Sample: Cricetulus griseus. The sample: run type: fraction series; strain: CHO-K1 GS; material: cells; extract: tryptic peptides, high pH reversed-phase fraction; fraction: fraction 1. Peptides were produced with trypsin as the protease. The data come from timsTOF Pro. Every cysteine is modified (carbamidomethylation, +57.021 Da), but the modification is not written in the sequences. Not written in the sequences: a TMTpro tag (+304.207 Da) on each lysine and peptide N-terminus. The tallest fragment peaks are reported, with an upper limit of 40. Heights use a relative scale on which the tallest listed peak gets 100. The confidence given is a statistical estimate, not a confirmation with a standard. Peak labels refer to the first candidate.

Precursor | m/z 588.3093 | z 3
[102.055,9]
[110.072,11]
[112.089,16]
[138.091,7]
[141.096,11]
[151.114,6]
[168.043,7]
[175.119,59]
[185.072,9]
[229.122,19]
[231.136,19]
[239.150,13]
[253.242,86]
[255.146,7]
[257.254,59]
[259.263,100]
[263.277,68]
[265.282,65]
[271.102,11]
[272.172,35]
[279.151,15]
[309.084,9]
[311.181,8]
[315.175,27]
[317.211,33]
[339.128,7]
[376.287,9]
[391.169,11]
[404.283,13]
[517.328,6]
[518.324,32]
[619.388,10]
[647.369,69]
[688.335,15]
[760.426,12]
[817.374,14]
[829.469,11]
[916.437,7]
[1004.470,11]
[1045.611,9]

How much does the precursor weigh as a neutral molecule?
Take the m/z, subtract 1.00728, multiply what remains by 3, and you get 1761.906 Da.

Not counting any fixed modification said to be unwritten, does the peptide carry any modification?
Negative.

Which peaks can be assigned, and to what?
| m/z | ion |
|---|---|
| 175.119 | y1 |
| 272.172 | y2 |
| 817.374 | y7 |
| 916.437 | y8 |
| 404.283 | b1 |
| 518.324 | b2 |
| 647.369 | b3 |
| 255.146 | y2-NH3 |
| 829.469 | b5-H2O |
| 376.287 | a1 |
| 102.055 | immonium E |

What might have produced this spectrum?
VNEISVEVDSDPR
Match probability: 0.99
Next best: none in contention

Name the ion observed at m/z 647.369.
For m/z 647.369, the assignment is b3: the first 3 residues (VNE), charge 1+.

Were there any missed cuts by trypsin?
No, none.